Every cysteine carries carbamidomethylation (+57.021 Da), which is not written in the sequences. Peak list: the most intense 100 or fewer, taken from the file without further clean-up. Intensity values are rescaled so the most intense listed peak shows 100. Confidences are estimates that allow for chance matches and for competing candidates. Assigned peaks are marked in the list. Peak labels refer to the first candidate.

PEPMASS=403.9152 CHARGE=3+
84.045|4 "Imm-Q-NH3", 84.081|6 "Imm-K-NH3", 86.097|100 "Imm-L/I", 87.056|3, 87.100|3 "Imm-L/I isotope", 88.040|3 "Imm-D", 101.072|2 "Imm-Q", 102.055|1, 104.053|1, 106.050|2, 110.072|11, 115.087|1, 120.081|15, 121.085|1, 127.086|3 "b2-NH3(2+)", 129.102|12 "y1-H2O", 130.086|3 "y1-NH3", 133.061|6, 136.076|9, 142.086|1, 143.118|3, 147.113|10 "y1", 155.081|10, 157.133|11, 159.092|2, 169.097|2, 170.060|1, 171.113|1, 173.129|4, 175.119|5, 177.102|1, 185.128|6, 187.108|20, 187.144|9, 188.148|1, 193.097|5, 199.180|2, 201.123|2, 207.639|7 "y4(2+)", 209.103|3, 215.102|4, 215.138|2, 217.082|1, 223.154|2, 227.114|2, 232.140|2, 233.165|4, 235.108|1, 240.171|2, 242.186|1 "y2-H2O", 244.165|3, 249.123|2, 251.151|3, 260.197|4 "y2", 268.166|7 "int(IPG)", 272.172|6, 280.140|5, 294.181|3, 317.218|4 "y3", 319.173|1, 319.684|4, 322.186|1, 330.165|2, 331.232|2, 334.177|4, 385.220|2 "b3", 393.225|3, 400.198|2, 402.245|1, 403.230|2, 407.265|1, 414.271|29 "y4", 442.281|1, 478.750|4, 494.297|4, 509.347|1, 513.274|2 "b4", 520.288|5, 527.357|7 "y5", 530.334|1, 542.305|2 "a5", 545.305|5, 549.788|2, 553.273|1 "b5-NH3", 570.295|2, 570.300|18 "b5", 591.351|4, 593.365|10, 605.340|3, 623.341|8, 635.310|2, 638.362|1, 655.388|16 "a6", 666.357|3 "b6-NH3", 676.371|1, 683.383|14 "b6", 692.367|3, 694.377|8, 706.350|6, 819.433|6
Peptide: LRDQGIIPGIK
Probability correct: 0.99
Close rivals: n/a
Chemical formula: C54H96N16O15; Monoisotopic mass: 1208.7241 Da; Error: -0.3 ppm; Matched intensity: 48%; Protein: Fructose-bisphosphate aldolase (NEMVEDRAFT_v1g244812, A7SF13); Protein positions: 95-105; Organism: Nematostella vectensis; Observed mass: 1208.724 Da; Peptide ends: one end was not made by the enzyme; Residues whose order the peaks leave open: L1-D3

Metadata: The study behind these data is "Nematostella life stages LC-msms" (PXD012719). Sample species: Nematostella vectensis. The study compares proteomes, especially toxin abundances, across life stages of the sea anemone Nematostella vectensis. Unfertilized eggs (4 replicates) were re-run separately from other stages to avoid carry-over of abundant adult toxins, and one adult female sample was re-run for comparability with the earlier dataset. Proteins were digested with trypsin. These spectra were measured on Q Exactive. Where isotope peaks gave a fragment's charge, it was converted to its singly charged m/z.